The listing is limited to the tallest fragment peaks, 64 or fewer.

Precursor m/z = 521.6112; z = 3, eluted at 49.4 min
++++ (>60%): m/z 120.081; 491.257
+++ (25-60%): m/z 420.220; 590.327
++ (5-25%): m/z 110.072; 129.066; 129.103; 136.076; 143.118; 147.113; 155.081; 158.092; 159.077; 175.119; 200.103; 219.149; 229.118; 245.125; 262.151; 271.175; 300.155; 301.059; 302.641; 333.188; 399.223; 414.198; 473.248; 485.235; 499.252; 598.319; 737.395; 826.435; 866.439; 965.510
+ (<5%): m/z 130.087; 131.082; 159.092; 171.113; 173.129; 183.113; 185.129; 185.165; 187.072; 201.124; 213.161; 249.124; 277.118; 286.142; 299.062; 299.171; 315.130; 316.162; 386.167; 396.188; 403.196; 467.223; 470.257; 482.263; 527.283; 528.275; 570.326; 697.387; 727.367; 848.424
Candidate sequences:
- AGAVDALVEFVASASR [0.99]
PTMs: none
Elemental formula: C68H111N19O23
Calculated monoisotopic mass: 1561.8100 Da
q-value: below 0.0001
Species: Echinococcus multilocularis
Neutral mass: 1561.812 Da
Fragment annotation:
imm(F)	120.081
y5	491.257
y4	420.220
y6	590.327
y7	737.395
y1	175.119
y8	866.439
b7	598.319
b3	200.103
y3	333.188
int DAL	300.155
b2	129.066
y2-NH3	245.125
int AV-CO	143.118
b6	485.235
y5-H2O	473.248
b9	826.435
y2	262.151
int AS	159.077
int VE	229.118
y1-NH3	158.092
a4	271.175
y9	965.510
b5	414.198
int VDAL	399.223
int AV	171.113
int AVD	286.142
b5-H2O	396.188
int DA	187.072
b8	697.387
y3-NH3	316.162
int EF-CO	249.124
int LV-CO	185.165
int VE-CO	201.124
y8-H2O	848.424
int AL	185.129
int LV	213.161
b6-H2O	467.223
b4	299.171
int EF	277.118
a7	570.326
y4-NH3	403.196
int AS-CO	131.082

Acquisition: This one is from Echinococcus multilocularis. Recorded for this sample: material: metacestode vesicle tissue; method: nanoLC C18, Q Exactive, data-dependent label-free. Peptides were generated by digestion with trypsin. The peptide ions were fragmented by HCD.